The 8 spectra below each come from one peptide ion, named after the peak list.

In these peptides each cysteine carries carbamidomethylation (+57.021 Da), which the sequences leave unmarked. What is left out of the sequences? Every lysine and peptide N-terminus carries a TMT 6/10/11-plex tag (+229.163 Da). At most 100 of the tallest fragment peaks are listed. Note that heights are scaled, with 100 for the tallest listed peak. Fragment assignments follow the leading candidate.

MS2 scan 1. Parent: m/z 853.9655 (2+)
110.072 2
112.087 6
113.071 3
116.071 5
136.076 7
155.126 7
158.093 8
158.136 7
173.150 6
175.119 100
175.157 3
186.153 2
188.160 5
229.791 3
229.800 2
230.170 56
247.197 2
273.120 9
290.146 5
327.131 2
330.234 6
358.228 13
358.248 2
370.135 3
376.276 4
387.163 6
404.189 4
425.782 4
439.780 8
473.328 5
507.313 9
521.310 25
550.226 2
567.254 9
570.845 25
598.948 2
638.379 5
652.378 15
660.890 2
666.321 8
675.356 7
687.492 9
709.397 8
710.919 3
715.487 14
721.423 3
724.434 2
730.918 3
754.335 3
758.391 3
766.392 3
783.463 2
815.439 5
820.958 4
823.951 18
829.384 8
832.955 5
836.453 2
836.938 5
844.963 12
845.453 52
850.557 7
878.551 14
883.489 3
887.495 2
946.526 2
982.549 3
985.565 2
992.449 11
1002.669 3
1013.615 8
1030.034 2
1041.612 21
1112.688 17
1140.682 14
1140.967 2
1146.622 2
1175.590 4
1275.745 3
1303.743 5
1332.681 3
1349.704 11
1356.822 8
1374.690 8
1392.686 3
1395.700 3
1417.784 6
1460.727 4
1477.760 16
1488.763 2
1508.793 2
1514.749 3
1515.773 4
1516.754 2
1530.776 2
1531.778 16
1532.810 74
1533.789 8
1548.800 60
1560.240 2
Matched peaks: 175.119 = y1 +R | 290.146 = y2 +D | 404.189 = y3 +N | 567.254 = y4 +Y | 666.321 = y5 +V | 829.384 = y6 +Y | 992.449 = y7 +Y | 1349.704 = y8 +K | 675.356 = y8 2+ | 358.228 = b1 +Q | 715.487 = b2 +K | 878.551 = b3 +Y | 1041.612 = b4 +Y | 521.310 = b4 2+ | 1140.682 = b5 +V | 570.845 = b5 2+ | 1303.743 = b6 +Y | 652.378 = b6 2+ | 1417.784 = b7 +N | 709.397 = b7 2+ | 1532.810 = b8 +D | 158.093 = y1-NH3 | 273.120 = y2-NH3 | 387.163 = y3-NH3 | 550.226 = y4-NH3 | 1332.681 = y8-NH3 | 758.391 = b8-NH3 2+ | 330.234 = a1 | 687.492 = a2 | 850.557 = a3 | 1013.615 = a4 | 1112.688 = a5 | 1275.745 = a6 | 844.963 = precursor-H2O 2+ | 845.453 = precursor-NH3 2+ | 327.131 = YY internal | 783.463 = KYYV internal | 112.087 = imm(R-NH3) | 136.076 = imm(Y) | 230.170 = tag ion
Proposed peptide: QKYYVYNDR - secure
Bond coverage: 8 of 8

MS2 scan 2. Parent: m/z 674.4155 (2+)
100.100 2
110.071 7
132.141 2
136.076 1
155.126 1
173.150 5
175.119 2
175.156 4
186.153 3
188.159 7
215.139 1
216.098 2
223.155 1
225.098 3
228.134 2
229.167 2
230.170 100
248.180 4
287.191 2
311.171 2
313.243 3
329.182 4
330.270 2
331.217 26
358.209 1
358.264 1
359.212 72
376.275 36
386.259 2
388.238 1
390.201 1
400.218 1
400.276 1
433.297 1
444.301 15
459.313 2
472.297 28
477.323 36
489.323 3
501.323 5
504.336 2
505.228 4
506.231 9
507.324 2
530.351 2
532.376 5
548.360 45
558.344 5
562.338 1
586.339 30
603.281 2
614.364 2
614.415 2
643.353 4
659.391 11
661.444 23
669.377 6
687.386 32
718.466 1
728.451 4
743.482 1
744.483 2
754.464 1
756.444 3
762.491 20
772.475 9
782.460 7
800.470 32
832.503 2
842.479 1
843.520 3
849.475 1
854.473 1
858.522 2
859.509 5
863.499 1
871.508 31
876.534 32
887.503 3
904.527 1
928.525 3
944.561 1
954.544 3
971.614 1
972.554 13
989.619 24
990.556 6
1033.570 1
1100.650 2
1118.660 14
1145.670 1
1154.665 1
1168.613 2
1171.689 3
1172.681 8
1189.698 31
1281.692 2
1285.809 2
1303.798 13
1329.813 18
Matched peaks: 376.275 = y1 +K | 477.323 = y2 +T | 548.360 = y3 +A | 661.444 = y4 +L | 762.491 = y5 +T | 876.534 = y6 +N | 989.619 = y7 +I | 359.212 = b1 +E | 472.297 = b2 +I | 586.339 = b3 +N | 687.386 = b4 +T | 800.470 = b5 +L | 871.508 = b6 +A | 972.554 = b7 +T | 358.264 = y1-H2O | 459.313 = y2-H2O | 530.351 = y3-H2O | 744.483 = y5-H2O | 858.522 = y6-H2O | 859.509 = y6-NH3 | 971.614 = y7-H2O | 669.377 = b4-H2O | 782.460 = b5-H2O | 854.473 = b6-NH3 | 954.544 = b7-H2O | 331.217 = a1 | 444.301 = a2 | 558.344 = a3 | 659.391 = a4 | 772.475 = a5 | 944.561 = a7 | 215.139 = TL internal | 216.098 = NT internal | 228.134 = IN internal | 311.171 = INT-H2O internal | 329.182 = INT internal | 400.218 = NTLA internal | 230.170 = tag ion
Proposed peptide: EINTLATK - secure
Bond coverage: 7 of 7

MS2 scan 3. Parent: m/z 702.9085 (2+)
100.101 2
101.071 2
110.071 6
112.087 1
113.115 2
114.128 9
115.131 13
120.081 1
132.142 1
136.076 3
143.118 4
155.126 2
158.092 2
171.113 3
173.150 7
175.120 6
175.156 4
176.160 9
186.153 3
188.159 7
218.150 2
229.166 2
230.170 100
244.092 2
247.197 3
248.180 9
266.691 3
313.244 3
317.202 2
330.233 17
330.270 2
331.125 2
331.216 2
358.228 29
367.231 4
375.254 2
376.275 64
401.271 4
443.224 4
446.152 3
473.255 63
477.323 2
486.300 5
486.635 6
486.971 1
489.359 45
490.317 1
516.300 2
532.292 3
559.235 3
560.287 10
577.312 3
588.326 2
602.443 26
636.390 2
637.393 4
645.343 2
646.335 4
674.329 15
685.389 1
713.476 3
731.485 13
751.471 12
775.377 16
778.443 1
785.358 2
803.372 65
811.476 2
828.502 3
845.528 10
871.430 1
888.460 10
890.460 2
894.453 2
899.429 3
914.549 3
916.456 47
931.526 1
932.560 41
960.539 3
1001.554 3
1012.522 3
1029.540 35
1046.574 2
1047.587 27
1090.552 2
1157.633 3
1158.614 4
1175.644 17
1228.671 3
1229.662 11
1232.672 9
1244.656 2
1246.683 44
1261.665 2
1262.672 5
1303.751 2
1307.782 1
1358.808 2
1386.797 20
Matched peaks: 376.275 = y1 +K | 489.359 = y2 +L | 602.443 = y3 +I | 731.485 = y4 +E | 845.528 = y5 +N | 932.560 = y6 +S | 1047.587 = y7 +D | 358.228 = b1 +Q | 473.255 = b2 +D | 560.287 = b3 +S | 674.329 = b4 +N | 803.372 = b5 +E | 916.456 = b6 +I | 1029.540 = b7 +L | 713.476 = y4-H2O | 828.502 = y5-NH3 | 914.549 = y6-H2O | 785.358 = b5-H2O | 899.429 = b6-NH3 | 1012.522 = b7-NH3 | 330.233 = a1 | 532.292 = a3 | 646.335 = a4 | 775.377 = a5 | 888.460 = a6 | 244.092 = NE internal | 331.125 = SNE internal | 446.152 = DSNE internal | 101.071 = imm(Q) | 230.170 = tag ion
Proposed peptide: QDSNEILK - probable
Bond coverage: 7 of 7; Source protein: Type VII secretion system protein EssC (essC, Q932J9); Taxon: Staphylococcus aureus

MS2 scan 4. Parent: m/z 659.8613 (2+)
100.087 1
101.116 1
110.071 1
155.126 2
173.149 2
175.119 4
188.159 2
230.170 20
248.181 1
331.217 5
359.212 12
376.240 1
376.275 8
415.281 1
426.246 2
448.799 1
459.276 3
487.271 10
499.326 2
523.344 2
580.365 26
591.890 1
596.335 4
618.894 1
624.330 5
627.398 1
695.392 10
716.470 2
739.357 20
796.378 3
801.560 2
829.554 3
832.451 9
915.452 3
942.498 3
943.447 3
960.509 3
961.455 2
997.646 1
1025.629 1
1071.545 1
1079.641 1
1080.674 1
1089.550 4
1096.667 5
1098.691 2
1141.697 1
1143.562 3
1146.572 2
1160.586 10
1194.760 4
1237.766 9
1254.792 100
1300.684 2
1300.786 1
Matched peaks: 376.275 = y1 +K | 523.344 = y2 +F | 580.365 = y3 +G | 695.392 = y4 +D | 832.451 = y5 +H | 960.509 = y6 +Q | 359.212 = b1 +E | 487.271 = b2 +Q | 624.330 = b3 +H | 739.357 = b4 +D | 796.378 = b5 +G | 943.447 = b6 +F | 942.498 = y6-H2O | 331.217 = a1 | 459.276 = a2 | 596.335 = a3 | 915.452 = a6 | 110.071 = imm(H) | 230.170 = tag ion
Proposed peptide: EQHDGFK - secure
Bond coverage: 6 of 6; Source protein: Carbamate kinase 1 (arcC1, Q99UU0); Taxon: Staphylococcus aureus

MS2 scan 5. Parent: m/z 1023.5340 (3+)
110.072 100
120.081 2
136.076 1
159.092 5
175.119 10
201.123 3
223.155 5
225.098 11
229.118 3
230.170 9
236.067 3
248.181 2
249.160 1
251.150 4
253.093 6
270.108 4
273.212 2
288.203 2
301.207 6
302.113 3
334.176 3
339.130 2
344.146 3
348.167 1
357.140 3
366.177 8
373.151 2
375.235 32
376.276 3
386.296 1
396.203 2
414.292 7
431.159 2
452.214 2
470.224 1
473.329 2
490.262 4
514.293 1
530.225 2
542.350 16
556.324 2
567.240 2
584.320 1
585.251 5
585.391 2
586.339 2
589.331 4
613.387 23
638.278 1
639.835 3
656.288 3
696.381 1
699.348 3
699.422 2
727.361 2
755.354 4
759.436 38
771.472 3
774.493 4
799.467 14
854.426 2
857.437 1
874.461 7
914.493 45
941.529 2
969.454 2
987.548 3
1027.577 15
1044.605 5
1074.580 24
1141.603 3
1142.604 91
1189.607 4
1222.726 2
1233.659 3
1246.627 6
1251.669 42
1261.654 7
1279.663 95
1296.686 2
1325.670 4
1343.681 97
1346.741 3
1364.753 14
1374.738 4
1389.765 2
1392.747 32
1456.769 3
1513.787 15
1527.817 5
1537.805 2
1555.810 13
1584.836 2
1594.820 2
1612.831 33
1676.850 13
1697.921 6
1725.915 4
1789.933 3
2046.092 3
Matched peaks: 175.119 = y1 +R | 288.203 = y2 +L | 375.235 = y3 +S | 490.262 = y4 +D | 589.331 = y5 +V | 759.436 = y7 +AV | 874.461 = y8 +D | 987.548 = y9 +I | 1074.580 = y10 +S | 1189.607 = y11 +D | 1246.627 = y12 +G | 1343.681 = y13 +P | 1456.769 = y14 +I | 1513.787 = y15 +G | 1676.850 = y16 +Y | 1789.933 = y17 +L | 301.207 = b1 +A | 414.292 = b2 +L | 542.350 = b3 +Q | 613.387 = b4 +A | 799.467 = b5 +W | 914.493 = b6 +D | 1027.577 = b7 +I | 1142.604 = b8 +D | 1279.663 = b9 +H | 1392.747 = b10 +L | 1555.810 = b11 +Y | 1612.831 = b12 +G | 1725.915 = b13 +I | 857.437 = y8-NH3 | 1325.670 = y13-H2O | 1261.654 = b9-H2O | 1374.738 = b10-H2O | 1537.805 = b11-H2O | 1594.820 = b12-H2O | 273.212 = a1 | 386.296 = a2 | 585.391 = a4 | 771.472 = a5 | 1251.669 = a9 | 1364.753 = a10 | 1527.817 = a11 | 1584.836 = a12 | 1697.921 = a13 | 201.123 = SI internal | 223.155 = HL-CO internal | 225.098 = DH-CO internal | 229.118 = DI internal | 251.150 = HL internal | 253.093 = DH internal | 270.108 = PGD internal | 302.113 = WD internal | 334.176 = LYG internal | 344.146 = DID internal | 357.140 = PGDS internal | 366.177 = IDH internal | 373.151 = AWD internal | 470.224 = PGDSI internal | 530.225 = WDID internal | 585.251 = PGDSID internal | 110.072 = imm(H) | 136.076 = imm(Y) | 159.092 = imm(W) | 230.170 = tag ion
Proposed peptide: ALQAWDIDHLYGIPGDSIDAVVDSLR - secure
Bond coverage: 24 of 25

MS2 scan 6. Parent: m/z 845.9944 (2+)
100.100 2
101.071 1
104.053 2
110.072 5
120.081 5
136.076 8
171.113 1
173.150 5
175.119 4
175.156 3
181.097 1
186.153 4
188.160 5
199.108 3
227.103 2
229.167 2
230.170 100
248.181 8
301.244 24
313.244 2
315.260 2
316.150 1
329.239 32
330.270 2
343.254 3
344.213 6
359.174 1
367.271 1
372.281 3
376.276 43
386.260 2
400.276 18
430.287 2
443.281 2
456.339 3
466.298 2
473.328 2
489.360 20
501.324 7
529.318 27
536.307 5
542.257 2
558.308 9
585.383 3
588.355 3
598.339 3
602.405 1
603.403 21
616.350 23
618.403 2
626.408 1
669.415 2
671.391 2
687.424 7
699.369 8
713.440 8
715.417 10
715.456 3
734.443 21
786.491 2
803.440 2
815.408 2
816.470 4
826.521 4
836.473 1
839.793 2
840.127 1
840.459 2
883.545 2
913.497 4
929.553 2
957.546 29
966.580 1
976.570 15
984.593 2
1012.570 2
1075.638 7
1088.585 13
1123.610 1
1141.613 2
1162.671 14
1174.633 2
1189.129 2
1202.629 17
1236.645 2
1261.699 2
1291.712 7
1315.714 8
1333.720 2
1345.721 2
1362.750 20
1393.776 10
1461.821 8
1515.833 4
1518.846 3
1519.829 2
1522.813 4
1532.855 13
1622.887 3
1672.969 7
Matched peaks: 376.276 = y1 +K | 489.360 = y2 +L | 603.403 = y3 +N | 734.443 = y4 +M | 976.570 = y6 +EL | 1075.638 = y7 +V | 1162.671 = y8 +S | 1291.712 = y9 +E | 1362.750 = y10 +A | 329.239 = b1 +V | 400.276 = b2 +A | 529.318 = b3 +E | 616.350 = b4 +S | 715.417 = b5 +V | 957.546 = b7 +EL | 1088.585 = b8 +M | 1202.629 = b9 +N | 1315.714 = b10 +L | 1345.721 = y10-NH3 | 598.339 = b4-H2O | 301.244 = a1 | 372.281 = a2 | 501.324 = a3 | 588.355 = a4 | 687.424 = a5 | 929.553 = a7 | 1174.633 = a9 | 316.150 = ESV internal | 359.174 = LMN internal | 104.053 = imm(M) | 230.170 = tag ion
Proposed peptide: VAESVELMNLK - secure
Bond coverage: 9 of 10; Source protein: Lipoyl synthase (lipA, P65285); Taxon: Staphylococcus aureus

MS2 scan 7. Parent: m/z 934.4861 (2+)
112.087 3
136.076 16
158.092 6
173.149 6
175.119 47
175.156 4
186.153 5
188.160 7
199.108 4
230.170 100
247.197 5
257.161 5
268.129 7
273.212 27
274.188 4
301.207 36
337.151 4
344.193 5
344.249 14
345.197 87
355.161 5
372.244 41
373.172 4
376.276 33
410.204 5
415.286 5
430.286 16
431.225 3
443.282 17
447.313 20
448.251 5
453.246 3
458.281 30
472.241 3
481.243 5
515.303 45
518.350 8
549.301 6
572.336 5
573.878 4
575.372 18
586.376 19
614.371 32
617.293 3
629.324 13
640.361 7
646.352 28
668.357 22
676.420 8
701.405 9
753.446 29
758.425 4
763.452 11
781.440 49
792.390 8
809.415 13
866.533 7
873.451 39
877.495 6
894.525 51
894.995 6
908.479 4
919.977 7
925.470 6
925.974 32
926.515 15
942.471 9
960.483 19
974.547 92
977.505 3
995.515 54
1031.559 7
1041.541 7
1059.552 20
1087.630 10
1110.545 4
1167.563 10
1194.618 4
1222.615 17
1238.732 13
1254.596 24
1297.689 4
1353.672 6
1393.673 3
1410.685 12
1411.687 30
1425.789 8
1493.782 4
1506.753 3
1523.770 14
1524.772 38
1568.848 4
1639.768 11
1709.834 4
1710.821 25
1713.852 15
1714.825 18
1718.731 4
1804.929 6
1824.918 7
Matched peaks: 175.119 = y1 +R | 274.188 = y2 +V | 448.251 = y4 +SS | 549.301 = y5 +T | 646.352 = y6 +P | 809.415 = y7 +Y | 908.479 = y8 +V | 995.515 = y9 +S | 1110.545 = y10 +D | 1167.563 = y11 +G | 1254.596 = y12 +S | 1353.672 = y13 +V | 1410.685 = y14 +G | 1523.770 = y15 +L | 345.197 = b1 +D | 458.281 = b2 +L | 515.303 = b3 +G | 614.371 = b4 +V | 701.405 = b5 +S | 758.425 = b6 +G | 873.451 = b7 +D | 960.483 = b8 +S | 1059.552 = b9 +V | 1222.615 = b10 +Y | 158.092 = y1-NH3 | 257.161 = y2-NH3 | 344.193 = y3-NH3 | 431.225 = y4-NH3 | 629.324 = y6-NH3 | 792.390 = y7-NH3 | 977.505 = y9-H2O | 1506.753 = y15-NH3 | 942.471 = b8-H2O | 1041.541 = b9-H2O | 430.286 = a2 | 586.376 = a4 | 1031.559 = a9 | 1194.618 = a10 | 925.470 = precursor-H2O 2+ | 925.974 = precursor-NH3 2+ | 199.108 = PT internal | 373.172 = PTSS internal | 472.241 = PTSSV internal | 112.087 = imm(R-NH3) | 136.076 = imm(Y) | 230.170 = tag ion
Proposed peptide: DLGVSGDSVYPTSSVR - secure
Bond coverage: 14 of 15

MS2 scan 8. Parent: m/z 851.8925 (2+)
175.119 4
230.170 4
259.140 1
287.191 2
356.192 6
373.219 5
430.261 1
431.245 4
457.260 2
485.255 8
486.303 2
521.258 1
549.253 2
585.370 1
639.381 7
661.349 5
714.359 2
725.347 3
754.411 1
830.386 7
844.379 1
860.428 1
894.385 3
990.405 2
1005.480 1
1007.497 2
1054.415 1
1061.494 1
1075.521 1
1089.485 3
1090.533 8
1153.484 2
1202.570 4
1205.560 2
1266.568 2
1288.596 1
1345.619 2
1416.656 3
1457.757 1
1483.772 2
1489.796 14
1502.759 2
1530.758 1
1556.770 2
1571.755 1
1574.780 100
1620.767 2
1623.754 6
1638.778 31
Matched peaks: 175.119 = y1 +R | 373.219 = y3 +PT | 486.303 = y4 +L | 585.370 = y5 +V | 860.428 = y7 +DC | 1007.497 = y8 +F | 287.191 = b1 +G | 549.253 = b3 +M[Oxidation]D | 259.140 = y2-NH3 | 356.192 = y3-NH3 | 1090.533 = y9-CH4SO | 1205.560 = y10-CH4SO | 485.255 = b3-CH4SO | 894.385 = b6-CH4SO | 1054.415 = b7-CH4SO | 1153.484 = b8-CH4SO | 1266.568 = b9-CH4SO | 521.258 = a3 | 230.170 = tag ion
Proposed peptide: GM[Oxidation]DM[Oxidation]FDCVLPTR - probable
Bond coverage: 8 of 11; Source protein: Queuine tRNA-ribosyltransferase (tgt, P66904); Taxon: Staphylococcus aureus

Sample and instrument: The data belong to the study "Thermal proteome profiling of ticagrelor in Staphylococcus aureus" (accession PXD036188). Sample origin: Staphylococcus aureus. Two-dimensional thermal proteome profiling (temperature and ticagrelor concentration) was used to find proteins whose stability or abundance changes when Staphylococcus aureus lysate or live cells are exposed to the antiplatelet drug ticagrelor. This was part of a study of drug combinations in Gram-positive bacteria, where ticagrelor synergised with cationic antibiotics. Proteins were cut into peptides with trypsin. Instrument: Q Exactive.